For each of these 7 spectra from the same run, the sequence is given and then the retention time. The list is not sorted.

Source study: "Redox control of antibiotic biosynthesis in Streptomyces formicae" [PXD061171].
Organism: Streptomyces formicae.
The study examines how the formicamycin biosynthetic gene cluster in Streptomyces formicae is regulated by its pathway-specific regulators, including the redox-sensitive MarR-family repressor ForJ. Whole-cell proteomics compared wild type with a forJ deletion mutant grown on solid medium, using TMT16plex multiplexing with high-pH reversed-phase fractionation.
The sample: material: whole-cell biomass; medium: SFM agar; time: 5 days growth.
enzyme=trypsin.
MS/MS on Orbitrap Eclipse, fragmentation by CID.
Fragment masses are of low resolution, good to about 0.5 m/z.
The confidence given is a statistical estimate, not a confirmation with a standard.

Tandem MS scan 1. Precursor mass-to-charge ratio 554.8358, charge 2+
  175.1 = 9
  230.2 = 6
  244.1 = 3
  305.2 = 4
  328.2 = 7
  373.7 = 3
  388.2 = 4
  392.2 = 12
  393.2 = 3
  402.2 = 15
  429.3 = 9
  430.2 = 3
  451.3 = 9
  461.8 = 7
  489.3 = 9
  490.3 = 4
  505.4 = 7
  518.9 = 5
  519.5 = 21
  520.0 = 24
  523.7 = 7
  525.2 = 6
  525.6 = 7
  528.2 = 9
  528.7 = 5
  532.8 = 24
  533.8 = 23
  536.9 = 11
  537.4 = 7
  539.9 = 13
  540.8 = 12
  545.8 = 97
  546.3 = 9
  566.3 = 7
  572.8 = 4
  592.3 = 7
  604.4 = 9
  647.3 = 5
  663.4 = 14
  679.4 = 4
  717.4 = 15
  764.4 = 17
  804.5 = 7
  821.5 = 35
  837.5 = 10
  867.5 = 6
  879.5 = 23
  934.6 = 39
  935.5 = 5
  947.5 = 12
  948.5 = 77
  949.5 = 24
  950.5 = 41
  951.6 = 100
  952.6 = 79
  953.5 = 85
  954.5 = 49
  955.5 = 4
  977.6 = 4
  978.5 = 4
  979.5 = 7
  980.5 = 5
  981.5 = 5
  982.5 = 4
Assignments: 175.1 [y(1) +R]; 604.4 [y(6)]; 717.4 [y(7) +L]; 392.2 [b(1) +[TMTpro]-S]; 505.4 [b(2) +L]; 592.3 [b(3) +S]; 663.4 [b(4) +A]; 764.4 [b(5) +T]; 821.5 [b(6) +G]; 934.6 [b(7) +I]; 328.2 [y(3)-NH3]; 429.3 [y(4)-NH3]; 545.8 [prec-H2O 2+]; 393.2 [b(1) M+1]; 430.2 [y(4)-NH3 M+1]; 935.5 [b(7) M+1]
Best match: [TMTpro]-SLSATGIR (99%)
Eluted at 52.1 min

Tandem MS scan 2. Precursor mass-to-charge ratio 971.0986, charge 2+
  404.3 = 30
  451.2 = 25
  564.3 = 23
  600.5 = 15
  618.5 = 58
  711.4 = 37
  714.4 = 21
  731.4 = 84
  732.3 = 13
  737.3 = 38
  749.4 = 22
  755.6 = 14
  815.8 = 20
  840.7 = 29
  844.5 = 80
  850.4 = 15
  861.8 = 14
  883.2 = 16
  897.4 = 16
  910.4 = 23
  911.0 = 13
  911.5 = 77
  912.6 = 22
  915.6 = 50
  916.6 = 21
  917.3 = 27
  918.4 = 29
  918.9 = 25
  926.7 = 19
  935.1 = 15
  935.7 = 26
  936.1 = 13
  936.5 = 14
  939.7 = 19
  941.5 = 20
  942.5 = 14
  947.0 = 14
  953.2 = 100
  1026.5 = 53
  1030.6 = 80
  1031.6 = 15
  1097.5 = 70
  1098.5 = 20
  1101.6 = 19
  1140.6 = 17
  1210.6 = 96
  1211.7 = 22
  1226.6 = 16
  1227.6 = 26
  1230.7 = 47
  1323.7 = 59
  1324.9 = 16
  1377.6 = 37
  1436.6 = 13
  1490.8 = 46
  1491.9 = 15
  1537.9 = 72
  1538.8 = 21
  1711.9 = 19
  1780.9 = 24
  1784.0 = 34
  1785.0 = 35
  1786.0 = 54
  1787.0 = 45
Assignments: 451.2 [y(1) +K[TMTpro]]; 564.3 [y(2) +L]; 711.4 [y(3) +F]; 840.7 [y(4) +E]; 911.5 [y(5) +A]; 1026.5 [y(6) +D]; 1097.5 [y(7) +A]; 1210.6 [y(8) +L]; 1323.7 [y(9) +I]; 1537.9 [y(11) +TL]; 404.3 [b(1) +[TMTpro]-V]; 618.5 [b(3) +TL]; 731.4 [b(4) +I]; 844.5 [b(5) +L]; 915.6 [b(6) +A]; 1030.6 [b(7) +D]; 1101.6 [b(8) +A]; 1230.7 [b(9) +E]; 1377.6 [b(10) +F]; 1490.8 [b(11) +L]; 600.5 [b(3)-H2O]; 714.4 [b(4)-NH3]; 732.3 [b(4) M+1]; 912.6 [y(5) M+1]; 916.6 [b(6) M+1]; 1031.6 [b(7) M+1]; 1098.5 [y(7) M+1]; 1211.7 [y(8) M+1]; 1491.9 [b(11) M+1]; 1538.8 [y(11) M+1]
Best match: [TMTpro]-VTLILADAEFLK[TMTpro] (99%)
Eluted at 106.2 min

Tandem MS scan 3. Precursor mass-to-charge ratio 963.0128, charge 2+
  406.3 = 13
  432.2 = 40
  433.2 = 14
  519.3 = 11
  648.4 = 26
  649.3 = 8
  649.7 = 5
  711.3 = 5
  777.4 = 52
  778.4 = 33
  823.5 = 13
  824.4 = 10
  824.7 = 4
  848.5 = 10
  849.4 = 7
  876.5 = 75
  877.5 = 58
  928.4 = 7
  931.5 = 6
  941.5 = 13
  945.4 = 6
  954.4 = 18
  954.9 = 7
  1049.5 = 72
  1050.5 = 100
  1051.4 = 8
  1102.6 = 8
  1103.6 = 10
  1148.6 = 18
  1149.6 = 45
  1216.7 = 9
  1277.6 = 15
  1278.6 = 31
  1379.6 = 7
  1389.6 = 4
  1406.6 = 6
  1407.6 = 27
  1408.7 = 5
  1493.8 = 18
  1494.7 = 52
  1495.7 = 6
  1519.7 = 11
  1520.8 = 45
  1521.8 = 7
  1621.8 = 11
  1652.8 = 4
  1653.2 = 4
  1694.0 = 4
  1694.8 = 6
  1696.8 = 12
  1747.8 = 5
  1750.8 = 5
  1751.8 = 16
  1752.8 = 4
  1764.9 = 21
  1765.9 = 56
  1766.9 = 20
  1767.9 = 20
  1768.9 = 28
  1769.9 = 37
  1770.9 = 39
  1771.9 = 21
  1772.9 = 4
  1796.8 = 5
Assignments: 432.2 [y(4)]; 823.5 [y(7) +LYD]; 1049.5 [y(9) +PE]; 1148.6 [y(10) +V]; 1277.6 [y(11) +E]; 1406.6 [y(12) +E]; 1519.7 [y(13) +L]; 406.3 [b(1) +[TMTpro]-T]; 519.3 [b(2) +L]; 648.4 [b(3) +E]; 777.4 [b(4) +E]; 876.5 [b(5) +V]; 1102.6 [b(7) +PE]; 1493.8 [b(10) +LYD]; 1750.8 [b(13) +SAV]; 1389.6 [y(12)-NH3]; 848.5 [a(5)]; 433.2 [y(4) M+1]; 649.3 [b(3) M+1]; 778.4 [b(4) M+1]
Best match: [TMTpro]-TLEEVPELYDSAVR (99%)
Eluted at 79.3 min

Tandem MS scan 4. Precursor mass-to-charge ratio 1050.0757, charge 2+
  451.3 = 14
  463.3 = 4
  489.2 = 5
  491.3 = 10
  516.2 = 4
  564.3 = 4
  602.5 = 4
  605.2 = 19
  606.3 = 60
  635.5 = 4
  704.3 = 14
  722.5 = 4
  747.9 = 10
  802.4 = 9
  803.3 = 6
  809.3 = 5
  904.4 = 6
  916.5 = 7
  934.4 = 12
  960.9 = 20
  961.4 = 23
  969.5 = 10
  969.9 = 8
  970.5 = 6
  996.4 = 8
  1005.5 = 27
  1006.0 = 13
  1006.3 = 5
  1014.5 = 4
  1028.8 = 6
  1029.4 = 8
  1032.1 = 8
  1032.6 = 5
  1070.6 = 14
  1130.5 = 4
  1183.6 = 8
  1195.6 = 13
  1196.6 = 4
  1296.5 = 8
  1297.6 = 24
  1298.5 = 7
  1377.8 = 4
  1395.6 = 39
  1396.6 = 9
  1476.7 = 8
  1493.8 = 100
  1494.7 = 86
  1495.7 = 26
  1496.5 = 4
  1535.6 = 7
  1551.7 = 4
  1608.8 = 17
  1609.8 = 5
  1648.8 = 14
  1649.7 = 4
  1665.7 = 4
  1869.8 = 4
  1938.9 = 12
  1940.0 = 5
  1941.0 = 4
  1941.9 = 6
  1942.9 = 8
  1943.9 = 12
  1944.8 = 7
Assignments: 451.3 [y(1) +K[TMTpro]]; 564.3 [y(2) +L]; 635.5 [y(3) +A]; 722.5 [y(4) +S]; 969.5 [y(6) +C[Carbamidomethyl]S]; 1070.6 [y(7) +T]; 1183.6 [y(8) +L]; 1297.6 [y(9) +N]; 1493.8 [y(11) +PV]; 747.9 [y(11) 2+]; 1608.8 [y(12) +D]; 491.3 [b(1) +[TMTpro]-W]; 606.3 [b(2) +D]; 802.4 [b(4) +PV]; 916.5 [b(5) +N]; 1130.5 [b(7) +LT]; 1377.8 [b(9) +C[Carbamidomethyl]S]; 1535.6 [b(11) +SA]; 1648.8 [b(12) +L]; 1476.7 [y(11)-NH3]; 463.3 [a(1)]; 1298.5 [y(9) M+1]; 1494.7 [y(11) M+1]; 1609.8 [y(12) M+1]; 1649.7 [b(12) M+1]
Best match: [TMTpro]-WDPVNLTC[Carbamidomethyl]SSALK[TMTpro] (99%)
Eluted at 84.3 min

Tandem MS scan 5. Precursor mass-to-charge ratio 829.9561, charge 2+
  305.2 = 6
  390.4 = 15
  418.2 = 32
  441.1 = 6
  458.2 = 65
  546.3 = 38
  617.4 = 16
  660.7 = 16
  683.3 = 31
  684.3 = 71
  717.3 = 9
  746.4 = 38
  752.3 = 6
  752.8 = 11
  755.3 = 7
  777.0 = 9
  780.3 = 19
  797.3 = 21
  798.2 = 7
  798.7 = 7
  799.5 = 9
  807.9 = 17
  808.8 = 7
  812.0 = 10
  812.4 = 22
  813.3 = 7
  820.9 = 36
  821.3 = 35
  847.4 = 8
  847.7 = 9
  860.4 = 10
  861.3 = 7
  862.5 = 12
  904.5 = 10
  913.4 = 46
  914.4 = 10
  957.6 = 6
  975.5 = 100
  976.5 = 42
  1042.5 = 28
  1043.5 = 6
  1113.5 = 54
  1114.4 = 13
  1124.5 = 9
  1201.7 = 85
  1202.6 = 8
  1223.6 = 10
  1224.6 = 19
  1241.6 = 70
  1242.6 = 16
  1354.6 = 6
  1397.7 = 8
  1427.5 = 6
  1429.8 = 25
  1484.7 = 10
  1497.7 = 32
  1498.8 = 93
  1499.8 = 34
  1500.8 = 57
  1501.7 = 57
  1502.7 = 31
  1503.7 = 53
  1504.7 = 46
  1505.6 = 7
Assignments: 458.2 [y(4)]; 684.3 [y(6) +PE]; 755.3 [y(7) +A]; 812.4 [y(8) +G]; 913.4 [y(9) +T]; 1042.5 [y(10) +E]; 1113.5 [y(11) +A]; 1241.6 [y(12) +Q]; 418.2 [b(1) +[TMTpro]-L]; 546.3 [b(2) +Q]; 617.4 [b(3) +A]; 746.4 [b(4) +E]; 847.4 [b(5) +T]; 904.5 [b(6) +G]; 975.5 [b(7) +A]; 1201.7 [b(9) +PE]; 1397.7 [b(11) +PV]; 1484.7 [b(12) +S]; 1223.6 [y(12)-H2O]; 1224.6 [y(12)-NH3]; 957.6 [b(7)-H2O]; 390.4 [a(1)]; 820.9 [prec-H2O 2+]; 813.3 [y(8) M+1]; 914.4 [y(9) M+1]; 976.5 [b(7) M+1]; 1043.5 [y(10) M+1]; 1114.4 [y(11) M+1]; 1202.6 [b(9) M+1]; 1242.6 [y(12) M+1]
Best match: [TMTpro]-LQAETGAPEPVSR (99%)
Eluted at 50.6 min

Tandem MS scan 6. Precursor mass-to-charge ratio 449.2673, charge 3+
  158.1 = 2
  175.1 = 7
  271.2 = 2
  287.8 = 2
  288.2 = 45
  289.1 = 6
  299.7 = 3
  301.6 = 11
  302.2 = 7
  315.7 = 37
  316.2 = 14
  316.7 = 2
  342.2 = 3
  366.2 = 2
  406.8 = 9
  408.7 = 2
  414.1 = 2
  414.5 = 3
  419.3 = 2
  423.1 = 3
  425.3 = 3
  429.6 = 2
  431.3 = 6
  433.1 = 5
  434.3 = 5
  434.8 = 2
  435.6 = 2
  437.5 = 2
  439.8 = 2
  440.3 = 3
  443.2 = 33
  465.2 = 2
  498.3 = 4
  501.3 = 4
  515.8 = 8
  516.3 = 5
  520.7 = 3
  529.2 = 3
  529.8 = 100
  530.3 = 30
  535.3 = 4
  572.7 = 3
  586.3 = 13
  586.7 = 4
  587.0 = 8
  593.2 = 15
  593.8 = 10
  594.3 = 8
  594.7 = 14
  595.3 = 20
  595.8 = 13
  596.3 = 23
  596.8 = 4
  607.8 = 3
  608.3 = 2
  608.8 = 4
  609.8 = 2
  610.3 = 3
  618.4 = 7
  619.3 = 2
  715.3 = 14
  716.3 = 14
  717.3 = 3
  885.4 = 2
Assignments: 175.1 [y(1) +R]; 288.2 [y(2) +L]; 618.4 [y(6)]; 885.4 [y(9) +GPI]; 529.8 [b(8) 2+]; 586.3 [b(9) 2+ +L]; 158.1 [y(1)-NH3]; 271.2 [y(2)-NH3]; 501.3 [b(2)-NH3]; 619.3 [y(6) M+1]
Best match: [TMTpro]-RGPIGGSELR (99%)
Eluted at 44.0 min

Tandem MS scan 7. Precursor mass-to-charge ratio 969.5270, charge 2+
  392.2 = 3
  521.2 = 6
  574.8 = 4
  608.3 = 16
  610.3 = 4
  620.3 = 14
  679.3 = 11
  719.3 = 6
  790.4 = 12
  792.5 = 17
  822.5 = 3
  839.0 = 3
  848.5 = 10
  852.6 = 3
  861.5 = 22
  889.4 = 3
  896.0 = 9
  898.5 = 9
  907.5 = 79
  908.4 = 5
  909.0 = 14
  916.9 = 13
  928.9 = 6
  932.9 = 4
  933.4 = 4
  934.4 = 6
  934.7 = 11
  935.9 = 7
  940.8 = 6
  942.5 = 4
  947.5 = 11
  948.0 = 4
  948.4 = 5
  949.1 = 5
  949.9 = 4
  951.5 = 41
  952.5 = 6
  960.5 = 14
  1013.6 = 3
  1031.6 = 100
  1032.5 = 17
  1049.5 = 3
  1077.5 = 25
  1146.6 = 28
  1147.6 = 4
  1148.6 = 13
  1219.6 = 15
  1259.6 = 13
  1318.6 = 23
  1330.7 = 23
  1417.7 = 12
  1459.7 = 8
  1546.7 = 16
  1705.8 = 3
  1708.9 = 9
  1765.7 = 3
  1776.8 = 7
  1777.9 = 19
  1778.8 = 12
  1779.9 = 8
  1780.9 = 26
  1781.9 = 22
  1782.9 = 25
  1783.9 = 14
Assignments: 521.2 [y(5)]; 620.3 [y(6) +V]; 719.3 [y(7) +V]; 790.4 [y(8) +A]; 861.5 [y(9) +A]; 1031.6 [y(11) +GI]; 1146.6 [y(12) +D]; 1259.6 [y(13) +L]; 1330.7 [y(14) +A]; 1459.7 [y(15) +E]; 1546.7 [y(16) +S]; 392.2 [b(1) +[TMTpro]-S]; 608.3 [b(3) +SE]; 679.3 [b(4) +A]; 792.5 [b(5) +L]; 907.5 [b(6) +D]; 1077.5 [b(8) +GI]; 1148.6 [b(9) +A]; 1219.6 [b(10) +A]; 1318.6 [b(11) +V]; 1417.7 [b(12) +V]; 1013.6 [y(11)-H2O]; 889.4 [b(6)-H2O]; 947.5 [b(7)-NH3]; 1049.5 [a(8)]; 960.5 [prec-H2O 2+]; 908.4 [b(6) M+1]; 1032.5 [y(11) M+1]; 1147.6 [y(12) M+1]
Best match: [TMTpro]-SSEALDGIAAVVTSTGR (99%)
Eluted at 84.9 min